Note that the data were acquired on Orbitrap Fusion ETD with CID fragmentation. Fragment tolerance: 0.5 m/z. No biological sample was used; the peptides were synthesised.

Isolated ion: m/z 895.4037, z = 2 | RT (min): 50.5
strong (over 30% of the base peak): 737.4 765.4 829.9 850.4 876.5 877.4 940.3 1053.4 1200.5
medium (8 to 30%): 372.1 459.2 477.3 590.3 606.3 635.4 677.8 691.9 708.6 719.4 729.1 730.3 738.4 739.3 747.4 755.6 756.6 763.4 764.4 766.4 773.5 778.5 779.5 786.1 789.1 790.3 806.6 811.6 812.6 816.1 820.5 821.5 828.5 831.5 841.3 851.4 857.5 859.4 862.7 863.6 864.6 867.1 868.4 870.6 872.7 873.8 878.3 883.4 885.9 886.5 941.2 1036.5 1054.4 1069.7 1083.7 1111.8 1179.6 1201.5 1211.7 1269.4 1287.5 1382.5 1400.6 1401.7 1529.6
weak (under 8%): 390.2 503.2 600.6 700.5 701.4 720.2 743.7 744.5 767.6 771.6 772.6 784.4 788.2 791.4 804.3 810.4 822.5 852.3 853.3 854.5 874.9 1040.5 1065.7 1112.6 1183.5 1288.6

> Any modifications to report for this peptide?
Yes, this peptide has carbamidomethylation on C7.

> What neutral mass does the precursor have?
The expression (m/z − 1.00728) × 2 evaluates to 1788.793 Da.

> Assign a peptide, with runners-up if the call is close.
NAEHNDC(cam)VIFSLEEL (firm, 99%)

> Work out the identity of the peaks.
y3-H2O+ (372.1), y3+ (390.2), y4+ (503.2), y5+ (590.3), y6+ (737.4), b13++ (765.4), b14++ (829.9), b7+ (841.3), y7+ (850.4), prec-H2O++ (886.5), b8+ (940.3), b8+ iso1 (941.2), b9+ (1053.4), b9+ iso1 (1054.4), b10-NH3+ (1183.5), b10+ (1200.5), b10+ iso1 (1201.5), b11+ (1287.5), b11+ iso1 (1288.6), b12-H2O+ (1382.5), b12+ (1400.6), b12+ iso1 (1401.7), b13+ (1529.6)

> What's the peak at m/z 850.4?
m/z 850.4 represents y7+, namely the last 7 residues (IFSLEEL), charge 1+.